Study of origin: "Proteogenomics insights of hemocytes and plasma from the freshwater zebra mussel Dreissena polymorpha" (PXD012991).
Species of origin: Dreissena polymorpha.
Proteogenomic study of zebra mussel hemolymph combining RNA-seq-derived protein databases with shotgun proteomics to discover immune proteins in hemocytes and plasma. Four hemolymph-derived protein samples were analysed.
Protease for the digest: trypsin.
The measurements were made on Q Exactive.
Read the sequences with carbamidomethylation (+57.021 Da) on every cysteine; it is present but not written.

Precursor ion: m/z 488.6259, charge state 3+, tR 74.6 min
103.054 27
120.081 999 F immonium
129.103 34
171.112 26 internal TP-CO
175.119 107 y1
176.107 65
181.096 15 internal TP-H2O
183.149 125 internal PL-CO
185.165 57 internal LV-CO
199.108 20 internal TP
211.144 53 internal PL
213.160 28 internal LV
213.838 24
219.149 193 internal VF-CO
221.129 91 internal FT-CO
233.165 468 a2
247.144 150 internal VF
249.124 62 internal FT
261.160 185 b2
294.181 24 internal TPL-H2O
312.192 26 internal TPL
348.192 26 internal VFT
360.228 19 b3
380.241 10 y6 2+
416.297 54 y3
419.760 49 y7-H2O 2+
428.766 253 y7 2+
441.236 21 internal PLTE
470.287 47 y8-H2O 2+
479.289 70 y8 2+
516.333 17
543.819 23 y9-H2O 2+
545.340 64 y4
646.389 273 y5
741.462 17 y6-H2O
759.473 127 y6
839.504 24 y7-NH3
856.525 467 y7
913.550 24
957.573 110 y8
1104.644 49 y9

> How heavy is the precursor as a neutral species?
Using (m/z − 1.00728) × 3, the mass is 1462.856 Da.

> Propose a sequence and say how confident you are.
FLVFTPLTELKR (confident, 99%)

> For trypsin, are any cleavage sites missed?
Yes; the enzyme missed 1, after K11.

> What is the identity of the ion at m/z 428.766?
The peak at m/z 428.766 belongs to y7 2+, i.e. the last 7 residues (PLTELKR), charge 2+.